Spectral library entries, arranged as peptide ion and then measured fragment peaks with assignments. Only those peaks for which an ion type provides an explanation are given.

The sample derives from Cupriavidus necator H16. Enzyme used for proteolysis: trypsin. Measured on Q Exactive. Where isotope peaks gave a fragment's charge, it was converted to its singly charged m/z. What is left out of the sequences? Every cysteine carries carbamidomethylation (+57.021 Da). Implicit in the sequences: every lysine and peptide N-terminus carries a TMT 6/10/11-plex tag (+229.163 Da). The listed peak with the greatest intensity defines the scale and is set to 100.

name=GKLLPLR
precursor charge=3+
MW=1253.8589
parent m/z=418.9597
No.  m/e  Relative  Annotation
1  112.088  9  immonium R-NH3
2  158.094  16  y1-NH3
3  175.120  95  y1
4  230.172  45  intact tag
5  271.178  10  y2-NH3
6  322.731  19  b2(2+)
7  481.315  7  y4-NH3
8  498.342  24  y4
9  616.459  13  a2
10  729.543  49  a3
11  757.538  100  b3
12  939.681  68  a5
13  967.676  80  b5
14  1052.763  8  a6
15  1080.761  15  b6
P(correct): 90%

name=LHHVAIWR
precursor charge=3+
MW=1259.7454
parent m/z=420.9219
No.  m/e  Relative  Annotation
1  110.072  100  immonium H
2  112.088  6  immonium R-NH3
3  158.093  7  y1-NH3
4  159.092  13  immonium W
5  175.120  34  y1
6  230.171  42  intact tag
7  315.261  12  a1
8  343.256  30  b1
9  344.173  12  y2-NH3
10  452.320  11  a2
11  474.285  4  y3
12  480.315  41  b2
13  545.321  27  y4
14  589.380  15  a3
15  617.374  13  b3
16  644.388  17  y5
P(correct): 99%

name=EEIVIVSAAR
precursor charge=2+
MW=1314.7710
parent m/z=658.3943
No.  m/e  Relative  Annotation
1  112.088  10  immonium R-NH3
2  158.093  10  y1-NH3
3  175.120  43  y1
4  229.130  5  y2-NH3
5  230.171  100  intact tag
6  331.219  6  a1
7  359.214  8  b1
8  404.227  4  y4
9  488.257  11  b2
10  601.342  11  b3
11  700.409  18  b4
12  715.447  5  y7
13  813.494  12  b5
14  828.531  5  y8
15  957.575  6  y9
P(correct): 99%

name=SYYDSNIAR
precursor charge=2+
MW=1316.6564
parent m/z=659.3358
No.  m/e  Relative  Annotation
1  112.088  8  immonium R-NH3
2  136.077  21  immonium Y
3  158.094  14  y1-NH3
4  175.120  62  y1
5  230.172  100  intact tag
6  317.205  11  b1
7  480.269  10  b2
8  560.318  35  y5
9  643.333  7  b3
10  758.358  26  b4
11  845.389  9  b5
12  959.434  19  b6
13  1317.677  71  precursor
P(correct): 99%

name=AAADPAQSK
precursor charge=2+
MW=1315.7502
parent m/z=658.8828
No.  m/e  Relative  Annotation
1  101.072  2  immonium Q
2  230.171  50  intact tag
3  273.214  10  a1
4  301.209  19  b1
5  344.251  4  a2
6  372.246  14  b2
7  376.277  14  y1
8  415.288  3  a3
9  443.285  10  b3
10  463.309  11  y2
11  558.310  68  b4
12  574.342  2  y3-NH3
13  591.368  6  y3
14  662.405  3  y4
15  726.399  4  b6
16  759.458  65  y5
17  854.459  4  b7
18  874.484  5  y6
19  945.521  4  y7
20  1016.560  5  y8
21  1316.762  100  precursor
P(correct): 99%

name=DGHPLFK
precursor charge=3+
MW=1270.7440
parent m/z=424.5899
No.  m/e  Relative  Annotation
1  110.072  75  immonium H
2  120.082  19  immonium F
3  183.150  48  internal PL-CO
4  211.146  11  internal PL
5  230.172  71  intact tag
6  345.199  21  b1
7  374.226  13  a2
8  376.278  51  y1
9  402.221  42  b2
10  506.320  15  y2-NH3
11  511.286  100  a3
12  523.347  85  y2
13  539.280  78  b3
14  636.431  32  y3
15  733.485  12  y4
P(correct): 99%